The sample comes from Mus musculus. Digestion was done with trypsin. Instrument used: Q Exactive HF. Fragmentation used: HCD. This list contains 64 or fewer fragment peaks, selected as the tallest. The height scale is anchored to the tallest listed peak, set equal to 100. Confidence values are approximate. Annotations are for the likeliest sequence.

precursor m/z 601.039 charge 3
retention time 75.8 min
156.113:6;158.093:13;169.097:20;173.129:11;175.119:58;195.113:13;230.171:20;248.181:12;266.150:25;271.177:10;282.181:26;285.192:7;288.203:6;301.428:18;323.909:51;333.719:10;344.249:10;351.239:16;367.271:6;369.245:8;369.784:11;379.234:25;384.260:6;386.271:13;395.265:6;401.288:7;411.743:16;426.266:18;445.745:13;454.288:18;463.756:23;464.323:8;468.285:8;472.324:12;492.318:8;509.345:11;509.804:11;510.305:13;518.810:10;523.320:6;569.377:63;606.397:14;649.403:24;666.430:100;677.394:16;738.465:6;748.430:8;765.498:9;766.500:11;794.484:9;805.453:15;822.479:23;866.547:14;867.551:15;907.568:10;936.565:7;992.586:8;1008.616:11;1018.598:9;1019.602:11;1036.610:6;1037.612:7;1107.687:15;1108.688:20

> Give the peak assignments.
175.119 y_1 +R, 288.203 y_2 +L, 401.288 y_3 +L, 472.324 y_4 +A, 569.377 y_5 +P, 285.192 y_5++, 666.430 y_6 +P, 333.719 y_6++, 765.498 y_7 +V, 866.547 y_8 +T, 1107.687 y_11 +AGL, 386.271 b_1 +(tmt)-R, 822.479 b_7, 411.743 b_7++, 468.285 b_8++ +L, 1036.610 b_9 +T, 518.810 b_9++, 158.093 y_1-NH3, 271.177 y_2-NH3, 384.260 y_3-NH3, 649.403 y_6-NH3, 426.266 b_2-NH3, 523.320 b_3-NH3, 677.394 b_5-NH3, 748.430 b_6-NH3, 805.453 b_7-NH3, 1018.598 b_9-H2O, 509.804 b_9-H2O++, 794.484 a_7, 1008.616 a_9, 169.097 int PA, 195.113 int PP, 266.150 int PPA, 282.181 int PAL, 379.234 int PPAL, 395.265 int PALL, 492.318 int PPALL, 230.171 cleaved tag, 510.305 b_9-H2O++ iso1, 867.551 y_8 iso1, 1019.602 b_9-H2O iso1, 1037.612 b_9 iso1, 1108.688 y_11 iso1

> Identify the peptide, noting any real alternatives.
(tmt)-RGPPGAGLTVPPALLR - 99%

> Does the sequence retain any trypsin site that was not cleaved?
The number of missed sites is 1: after R1.

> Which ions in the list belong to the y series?
y1, y2, y3, y4, y5, y6, y7, y8 and y11.

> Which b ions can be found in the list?
b1, b7, b8 and b9.

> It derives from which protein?
SH3 and multiple ankyrin repeat domains protein 1 (Shank1, D3YZU1), residues 421 to 436.